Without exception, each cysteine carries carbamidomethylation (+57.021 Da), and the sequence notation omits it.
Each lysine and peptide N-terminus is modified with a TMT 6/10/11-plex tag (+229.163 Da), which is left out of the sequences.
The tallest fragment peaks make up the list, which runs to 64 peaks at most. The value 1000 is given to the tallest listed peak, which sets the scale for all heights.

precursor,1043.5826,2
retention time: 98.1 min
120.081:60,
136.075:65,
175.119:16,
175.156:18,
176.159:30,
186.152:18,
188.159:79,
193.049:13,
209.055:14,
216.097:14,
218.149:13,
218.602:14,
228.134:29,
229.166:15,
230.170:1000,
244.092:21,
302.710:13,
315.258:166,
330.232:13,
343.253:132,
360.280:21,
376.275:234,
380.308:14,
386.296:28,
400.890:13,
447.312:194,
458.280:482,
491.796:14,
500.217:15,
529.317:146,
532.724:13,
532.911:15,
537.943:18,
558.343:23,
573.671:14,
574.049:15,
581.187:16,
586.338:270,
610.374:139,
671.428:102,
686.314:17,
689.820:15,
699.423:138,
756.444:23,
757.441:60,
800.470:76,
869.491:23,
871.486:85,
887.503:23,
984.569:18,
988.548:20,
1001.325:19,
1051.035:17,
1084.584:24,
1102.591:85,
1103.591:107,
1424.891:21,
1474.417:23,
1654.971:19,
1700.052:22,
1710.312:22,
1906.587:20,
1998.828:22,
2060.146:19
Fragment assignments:
y1 +K	376.275
y2 +A	447.312
y3 +Y	610.374
y4 +F	757.441
y5 +N	871.486
y6 +I	984.569
b1 +I	343.253
b2 +D	458.280
b3 +A	529.317
b4 +G	586.338
b5 +L	699.423
b6 +T	800.470
b7 +S	887.503
b8 +T	988.548
b9 +N	1102.591
b7-H2O	869.491
b9-H2O	1084.584
a1	315.258
a4	558.343
a5	671.428
int TN	216.097
int NI	228.134
int DAG	244.092
F immonium	120.081
Y immonium	136.075
cleaved tag	230.170
b9 isotope	1103.591
Possible identities:
* IDAGLTSTNINFYAK (confident)
PTMs: only the fixed ones
Molecular formula: C89[13C]8H154N20[15N]2O28
Calculated mass: 2085.1512 Da
Error: -0.3 ppm
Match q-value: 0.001
Order not shown by the fragments: none

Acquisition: Enzyme: trypsin. Tandem mass spectra were obtained on Q Exactive by means of HCD fragmentation.